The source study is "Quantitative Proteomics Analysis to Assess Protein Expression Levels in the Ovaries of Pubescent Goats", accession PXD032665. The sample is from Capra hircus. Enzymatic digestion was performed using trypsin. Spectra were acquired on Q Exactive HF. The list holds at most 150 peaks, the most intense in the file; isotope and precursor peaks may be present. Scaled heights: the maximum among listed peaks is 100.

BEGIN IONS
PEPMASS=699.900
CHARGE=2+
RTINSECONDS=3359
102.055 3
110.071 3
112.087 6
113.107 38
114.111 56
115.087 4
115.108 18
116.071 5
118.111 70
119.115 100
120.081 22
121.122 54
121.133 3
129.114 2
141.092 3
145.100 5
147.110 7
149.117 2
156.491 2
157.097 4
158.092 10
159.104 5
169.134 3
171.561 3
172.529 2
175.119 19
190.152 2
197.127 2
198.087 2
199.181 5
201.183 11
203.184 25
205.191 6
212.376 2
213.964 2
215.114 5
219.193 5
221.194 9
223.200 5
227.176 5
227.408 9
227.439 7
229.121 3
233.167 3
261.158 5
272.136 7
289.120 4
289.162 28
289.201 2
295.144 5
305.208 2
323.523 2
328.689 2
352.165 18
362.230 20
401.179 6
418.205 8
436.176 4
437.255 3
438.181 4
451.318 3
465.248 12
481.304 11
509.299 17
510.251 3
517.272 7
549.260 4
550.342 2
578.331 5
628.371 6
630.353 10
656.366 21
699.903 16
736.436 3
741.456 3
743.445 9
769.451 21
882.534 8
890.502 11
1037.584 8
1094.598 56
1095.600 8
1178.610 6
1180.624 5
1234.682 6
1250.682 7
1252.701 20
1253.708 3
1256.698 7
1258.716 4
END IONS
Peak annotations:
m/z 175.12: y1 +R
m/z 289.16: y3 +GG
m/z 418.21: y4 +E
m/z 517.27: y5 +V
m/z 630.35: y6 +L
m/z 743.45: y7 +L
m/z 890.50: y8 +F
m/z 1037.58: y9 +F
m/z 362.23: b1 +(itraq8)-G
m/z 509.30: b2 +F
m/z 656.37: b3 +F
m/z 769.45: b4 +L
m/z 882.53: b5 +L
m/z 158.09: y1-NH3
m/z 215.11: y2-NH3
m/z 272.14: y3-NH3
m/z 401.18: y4-NH3
m/z 481.30: a2
m/z 628.37: a3
m/z 741.46: a4
m/z 699.90: precursor++
m/z 102.06: imm. E
m/z 112.09: imm. R-NH3
m/z 129.11: imm. R
m/z 305.21: cleaved tag
m/z 113.11: tag reporter
m/z 114.11: tag reporter
m/z 115.11: tag reporter
m/z 118.11: tag reporter
m/z 119.12: tag reporter
m/z 121.12: tag reporter
Hits:
* (itraq8)-GFFLLVEGGR	almost certain
Mods: an iTRAQ 8-plex tag on the N-terminus
Calculated mass: 1397.7974 Da
Backbone bonds with an ion: 8 of 9
Neutral mass: 1397.785 Da
Stretches of unproven order: none